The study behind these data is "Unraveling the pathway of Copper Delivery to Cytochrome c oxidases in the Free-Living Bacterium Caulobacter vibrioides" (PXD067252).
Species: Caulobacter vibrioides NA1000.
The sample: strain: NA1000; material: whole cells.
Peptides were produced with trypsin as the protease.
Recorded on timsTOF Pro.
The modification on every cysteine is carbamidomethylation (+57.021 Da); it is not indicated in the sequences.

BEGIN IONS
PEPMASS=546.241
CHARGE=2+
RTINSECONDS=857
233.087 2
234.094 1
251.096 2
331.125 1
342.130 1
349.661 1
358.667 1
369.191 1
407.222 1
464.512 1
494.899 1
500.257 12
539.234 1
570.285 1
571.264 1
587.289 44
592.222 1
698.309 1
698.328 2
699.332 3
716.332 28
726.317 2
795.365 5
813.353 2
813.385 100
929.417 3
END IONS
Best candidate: YDPESGGNPR
Confidence in the match: 90%
Modified residues: none
Theoretical neutral mass: 1090.4680 Da
Intensity explained: 87%
Protein match: Succinate dehydrogenase iron-sulfur subunit (CCNA_03641, A0A0H3CC40)
Position in protein: 35-44
Measured neutral mass: 1090.467 Da
Order taken from the database: Y1-D2, G6-R10
Peaks accounted for: 331.125 -> int. ESGG, 342.130 -> int. DPE, 349.661 -> y7-H2O++, 358.667 -> y7++, 369.191 -> y3-NH3+, 500.257 -> y5+, 587.289 -> y6+, 592.222 -> b5+, 716.332 -> y7+, 813.385 -> y8+